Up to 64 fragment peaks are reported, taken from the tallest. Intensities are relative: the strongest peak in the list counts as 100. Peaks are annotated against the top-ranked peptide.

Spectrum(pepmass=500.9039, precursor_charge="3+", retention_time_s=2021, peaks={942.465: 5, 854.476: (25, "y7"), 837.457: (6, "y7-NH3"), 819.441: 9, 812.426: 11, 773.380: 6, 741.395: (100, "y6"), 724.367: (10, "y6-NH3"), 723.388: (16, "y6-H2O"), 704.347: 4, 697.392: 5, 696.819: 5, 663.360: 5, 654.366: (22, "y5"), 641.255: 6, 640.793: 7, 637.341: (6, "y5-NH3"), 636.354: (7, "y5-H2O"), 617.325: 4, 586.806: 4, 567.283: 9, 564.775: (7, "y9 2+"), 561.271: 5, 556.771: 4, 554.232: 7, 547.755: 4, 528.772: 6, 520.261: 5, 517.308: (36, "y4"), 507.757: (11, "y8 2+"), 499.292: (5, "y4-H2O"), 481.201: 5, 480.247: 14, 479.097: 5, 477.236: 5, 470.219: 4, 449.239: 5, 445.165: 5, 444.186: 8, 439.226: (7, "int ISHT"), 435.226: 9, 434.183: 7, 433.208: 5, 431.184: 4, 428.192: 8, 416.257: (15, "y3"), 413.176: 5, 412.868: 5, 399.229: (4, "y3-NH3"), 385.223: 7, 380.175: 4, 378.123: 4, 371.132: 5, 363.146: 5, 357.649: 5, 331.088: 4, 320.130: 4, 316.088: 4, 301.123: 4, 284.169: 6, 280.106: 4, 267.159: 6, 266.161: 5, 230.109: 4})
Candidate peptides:
1. GEWNC(cam)ISHTQLR (confident)
PTMs: carbamidomethylation on C5 | Elemental formula: C63H97N21O20S | Cleavages seen: 7 of 11 | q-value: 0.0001 | Order not shown by the fragments: G1-W3, Q10-R12

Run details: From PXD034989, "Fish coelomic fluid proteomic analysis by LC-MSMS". Digestion of the proteins employed trypsin. Acquisition was done on timsTOF Pro.